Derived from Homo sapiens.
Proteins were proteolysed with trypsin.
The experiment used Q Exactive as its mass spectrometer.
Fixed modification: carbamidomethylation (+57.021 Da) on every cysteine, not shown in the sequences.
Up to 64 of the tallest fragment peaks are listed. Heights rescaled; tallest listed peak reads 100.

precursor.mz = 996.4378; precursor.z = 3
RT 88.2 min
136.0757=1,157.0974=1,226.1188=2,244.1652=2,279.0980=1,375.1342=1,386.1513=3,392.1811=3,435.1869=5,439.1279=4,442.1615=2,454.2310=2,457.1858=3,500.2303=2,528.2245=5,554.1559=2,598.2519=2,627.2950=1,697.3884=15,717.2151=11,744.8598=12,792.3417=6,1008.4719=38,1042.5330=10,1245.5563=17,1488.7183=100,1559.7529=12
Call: [+43.0058]-LYDYCDVPQCAAPSFDCGKPQVEPK, probability 40%; other, probability 60%
Neutral mass: 2986.292 Da
Fragment matches:
136.0757 imm Y
157.0974 b1
226.1188 PQ internal
244.1652 y2
279.0980 YD internal
375.1342 CDV internal
386.1513 PQC internal
435.1869 b3
439.1279 DYC internal
442.1615 YDY internal
454.2310 PQVE internal
457.1858 PQCA internal
528.2245 PQCAA internal
554.1559 DYCD internal
598.2519 b4
697.3884 y6
744.8598 y13++
1008.4719 y18++
1042.5330 y9
1488.7183 y13
1559.7529 y14